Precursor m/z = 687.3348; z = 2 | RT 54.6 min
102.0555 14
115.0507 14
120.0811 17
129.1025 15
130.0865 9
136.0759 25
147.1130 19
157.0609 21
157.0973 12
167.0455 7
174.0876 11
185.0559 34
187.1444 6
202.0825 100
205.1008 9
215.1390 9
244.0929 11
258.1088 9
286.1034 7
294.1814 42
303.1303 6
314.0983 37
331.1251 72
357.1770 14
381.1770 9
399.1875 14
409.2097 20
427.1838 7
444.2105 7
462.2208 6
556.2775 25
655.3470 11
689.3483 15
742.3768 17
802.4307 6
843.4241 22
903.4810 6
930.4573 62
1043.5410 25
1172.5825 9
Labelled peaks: 147.1130 y1 +K | 294.1814 y2 +F | 409.2097 y3 +D | 556.2775 y4 +F | 655.3470 y5 +V | 742.3768 y6 +S | 843.4241 y7 +T | 930.4573 y8 +S | 1043.5410 y9 +L | 1172.5825 y10 +E | 202.0825 b2 +SN | 331.1251 b3 +E | 444.2105 b4 +L | 129.1025 y1-H2O | 130.0865 y1-NH3 | 185.0559 b2-NH3 | 314.0983 b3-NH3 | 427.1838 b4-NH3 | 174.0876 a2 | 303.1303 a3 | 244.0929 int. NE | 357.1770 int. NEL | 102.0555 E immonium | 120.0811 F immonium
First choice: SNELSTSVFDFK
Estimated confidence: 0.99
Calculated monoisotopic mass: 1372.6511 Da
Error: +2.9 ppm
Matched intensity: 78%
Backbone bonds with an ion: 10 of 11
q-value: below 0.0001
Order not fixed by the main ion series: S1-N2
Looks chimeric with: TMEGDC(+57.02)EVAYTIVQEGEK, charge 3, m/z 686.97; its peaks: 462.2208 y4 | 689.3483 y6 | 802.4307 y7 | 903.4810 y8

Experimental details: The digest was prepared with trypsin. Fragmentation: HCD.